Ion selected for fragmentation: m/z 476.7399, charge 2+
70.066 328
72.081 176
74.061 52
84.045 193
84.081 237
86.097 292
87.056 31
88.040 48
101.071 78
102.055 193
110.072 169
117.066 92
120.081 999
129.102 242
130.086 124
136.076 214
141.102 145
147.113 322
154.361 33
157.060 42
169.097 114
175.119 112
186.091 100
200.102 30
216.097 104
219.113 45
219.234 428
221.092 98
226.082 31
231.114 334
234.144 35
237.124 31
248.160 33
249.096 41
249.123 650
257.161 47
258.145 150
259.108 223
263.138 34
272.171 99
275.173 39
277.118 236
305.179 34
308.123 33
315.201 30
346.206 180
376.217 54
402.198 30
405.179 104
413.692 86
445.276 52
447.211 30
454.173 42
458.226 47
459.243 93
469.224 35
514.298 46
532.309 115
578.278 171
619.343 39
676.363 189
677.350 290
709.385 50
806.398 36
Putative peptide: EFGSSVAQK [99%]
Modifications: none
Formula: C41H65N11O15
Cleavages seen: 7 of 8
Protein: GEO08256p1 (CT27394, Q9W306)
Protein positions: 71-79
Observed mass: 951.465 Da
Order taken from the database: E1-F2
Fragment assignments: y1 at 147.11, y2 at 275.17, y3 at 346.21, y4 at 445.28, y5 at 532.31, y6 at 619.34, y7 at 676.36, b2 at 277.12, y1-H2O at 129.10, y1-NH3 at 130.09, y2-H2O at 257.16, y2-NH3 at 258.15, y5-H2O at 514.30, y8-NH3 at 806.40, b2-H2O at 259.11, a1 at 102.06, a2 at 249.12, int(AQ) at 200.10, imm. V at 72.08, imm. E-H2O at 84.05, imm. K-NH3 at 84.08, imm. Q at 101.07, imm. F at 120.08

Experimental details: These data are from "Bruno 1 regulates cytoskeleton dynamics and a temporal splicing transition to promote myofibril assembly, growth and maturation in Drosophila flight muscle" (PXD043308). Species: Drosophila melanogaster. Experimental condition: material: flight muscle. The peptides result from digestion with trypsin. The peptide ions were fragmented by HCD; the mass spectrometer was Q Exactive HF.